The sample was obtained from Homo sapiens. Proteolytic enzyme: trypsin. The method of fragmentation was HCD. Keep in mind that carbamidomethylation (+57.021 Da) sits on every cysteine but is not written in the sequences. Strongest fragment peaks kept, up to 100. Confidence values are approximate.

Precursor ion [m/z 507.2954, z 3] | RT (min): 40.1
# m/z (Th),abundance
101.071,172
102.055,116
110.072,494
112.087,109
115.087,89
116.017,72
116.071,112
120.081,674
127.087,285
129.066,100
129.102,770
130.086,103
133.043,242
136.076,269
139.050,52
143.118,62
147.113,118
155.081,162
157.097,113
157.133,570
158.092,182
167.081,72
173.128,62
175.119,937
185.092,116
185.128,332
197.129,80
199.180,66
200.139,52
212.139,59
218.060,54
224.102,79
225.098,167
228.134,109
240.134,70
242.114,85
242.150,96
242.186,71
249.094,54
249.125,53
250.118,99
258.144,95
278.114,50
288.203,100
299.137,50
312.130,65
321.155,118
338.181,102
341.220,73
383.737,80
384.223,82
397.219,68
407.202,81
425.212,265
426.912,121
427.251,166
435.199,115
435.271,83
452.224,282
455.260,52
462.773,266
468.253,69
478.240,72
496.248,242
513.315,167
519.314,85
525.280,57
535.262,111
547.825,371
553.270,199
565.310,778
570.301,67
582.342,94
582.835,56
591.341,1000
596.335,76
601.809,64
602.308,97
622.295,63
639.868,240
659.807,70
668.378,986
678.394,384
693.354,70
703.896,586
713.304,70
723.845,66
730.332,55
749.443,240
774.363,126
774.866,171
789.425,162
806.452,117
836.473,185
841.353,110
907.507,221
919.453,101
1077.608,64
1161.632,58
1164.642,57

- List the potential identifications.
  LAGPSGLASPRPLQR
ID confidence: 0.99

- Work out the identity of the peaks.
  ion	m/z
Imm-Q	101.07
Imm-R-NH3	112.09
a2	157.13
y1-NH3	158.09
y1	175.12
b2	185.13
int. GPS-H2O	224.10
int. SGL-H2O	240.13
int. GPS	242.11
b3	242.15
int. SGL	258.14
int. GPSG	299.14
y6 2+	383.74
y12 3+	426.91
y7 2+	427.25
y8 2+	462.77
y4	513.32
y9 2+	519.31
y10 2+	547.83
y11 2+	591.34
b7	596.34
y12 2+	639.87
y13 2+	668.38
y14 2+	703.90
y6-NH3	749.44
y7-NH3	836.47
y8-NH3	907.51
y10-NH3	1077.61
y11-NH3	1164.64